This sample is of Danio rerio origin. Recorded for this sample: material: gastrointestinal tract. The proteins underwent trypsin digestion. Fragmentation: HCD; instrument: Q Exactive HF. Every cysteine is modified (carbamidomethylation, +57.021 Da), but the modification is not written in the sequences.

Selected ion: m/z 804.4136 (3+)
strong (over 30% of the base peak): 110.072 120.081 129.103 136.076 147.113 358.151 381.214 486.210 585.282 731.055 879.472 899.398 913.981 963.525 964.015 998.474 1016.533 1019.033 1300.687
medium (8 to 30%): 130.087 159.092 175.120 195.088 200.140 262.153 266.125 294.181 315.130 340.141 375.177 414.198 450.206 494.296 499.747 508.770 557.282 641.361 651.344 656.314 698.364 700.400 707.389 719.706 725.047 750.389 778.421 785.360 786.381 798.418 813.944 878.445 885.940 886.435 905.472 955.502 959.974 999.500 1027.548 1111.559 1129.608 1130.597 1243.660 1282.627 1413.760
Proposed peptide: YGHQVAENVLGNIHTHFISFK, probability 0.99
PTMs: none
Elemental formula: C111H163N31O30
Mass error: +0.3 ppm
Explained intensity: 84%
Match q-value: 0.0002
Order not shown by the fragments: Y1-G2
Assignments: 110.072 is H immonium, 120.081 is F immonium, 129.103 is y(1)-18, 130.087 is y(1)-17, 136.076 is Y immonium, 147.113 is y(1), 195.088 is int. GH, 266.125 is int. HQ, 294.181 is y(2), 315.130 is int. AEN, 340.141 is b(3)-18, 358.151 is b(3), 381.214 is y(3), 414.198 is int. VAEN, 450.206 is b(8)(2+), 486.210 is b(4), 494.296 is y(4), 499.747 is b(9)(2+), 508.770 is y(8)(2+), 557.282 is a(5), 585.282 is b(5), 641.361 is y(5), 656.314 is b(6), 698.364 is b(13)(2+), 707.389 is y(12)(2+), 731.055 is y(19)(3+), 778.421 is y(6), 785.360 is b(7), 798.418 is p-18(3+), 813.944 is y(14)(2+), 879.472 is y(7), 885.940 is b(16)(2+), 886.435 is b(16)(2+) M+1, 899.398 is b(8), 905.472 is y(16)-17(2+), 913.981 is y(16)(2+), 963.525 is y(17)(2+), 998.474 is b(9), 999.500 is y(8)-17, 1016.533 is y(8), 1019.033 is y(18)-17(2+), 1027.548 is y(18)(2+), 1111.559 is b(10), 1129.608 is y(9), 1243.660 is y(10), 1282.627 is b(12), 1300.687 is y(11), 1413.760 is y(12)